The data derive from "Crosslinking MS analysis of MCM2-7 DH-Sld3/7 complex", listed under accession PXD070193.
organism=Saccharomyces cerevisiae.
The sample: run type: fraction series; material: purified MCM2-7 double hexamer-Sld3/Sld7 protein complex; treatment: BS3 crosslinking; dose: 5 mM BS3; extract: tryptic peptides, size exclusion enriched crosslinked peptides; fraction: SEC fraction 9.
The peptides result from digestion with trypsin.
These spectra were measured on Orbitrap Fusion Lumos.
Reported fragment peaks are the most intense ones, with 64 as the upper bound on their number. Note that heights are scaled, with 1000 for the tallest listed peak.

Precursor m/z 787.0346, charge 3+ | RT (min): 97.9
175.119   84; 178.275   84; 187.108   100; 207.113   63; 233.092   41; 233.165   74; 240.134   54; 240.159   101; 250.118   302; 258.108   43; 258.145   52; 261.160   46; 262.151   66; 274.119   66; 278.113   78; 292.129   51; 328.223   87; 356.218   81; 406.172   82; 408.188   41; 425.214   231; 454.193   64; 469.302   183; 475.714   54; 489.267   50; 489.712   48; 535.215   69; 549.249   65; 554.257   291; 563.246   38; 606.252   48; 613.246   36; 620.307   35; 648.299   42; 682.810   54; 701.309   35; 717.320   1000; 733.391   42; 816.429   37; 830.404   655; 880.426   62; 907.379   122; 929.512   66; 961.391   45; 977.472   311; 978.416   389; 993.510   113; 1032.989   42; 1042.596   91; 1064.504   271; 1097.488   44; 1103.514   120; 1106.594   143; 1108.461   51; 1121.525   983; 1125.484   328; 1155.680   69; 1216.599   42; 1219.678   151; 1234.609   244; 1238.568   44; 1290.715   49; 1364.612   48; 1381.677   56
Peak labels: 175.119: y1, 233.165: internal FL-CO, 250.118: a2, 258.108: internal QE, 258.145: internal AK[+58.0055], 261.160: internal FL, 262.151: y2, 278.113: b2, 292.129: internal YQ, 406.172: b3, 408.188: y3-NH3, 425.214: y3, 454.193: b7^2, 489.712: b8^2, 535.215: b4, 554.257: y4, 563.246: b9^2, 606.252: b5, 648.299: b11^2, 682.810: b12-H2O^2, 717.320: y5, 830.404: y6, 907.379: b7, 961.391: b8-NH3, 977.472: y7, 978.416: b8, 1032.989: y17-NH3^2, 1064.504: y8, 1097.488: a9, 1103.514: y9-H2O, 1108.461: b9-NH3, 1121.525: y9, 1125.484: b9, 1216.599: y10-H2O, 1234.609: y10, 1238.568: b10, 1364.612: b12-H2O, 1381.677: y11
Possible peptides: {"NYQEAK[+58.0055]DAFLGSFLYEYSR": 0.75}
Measured neutral mass: 2358.082 Da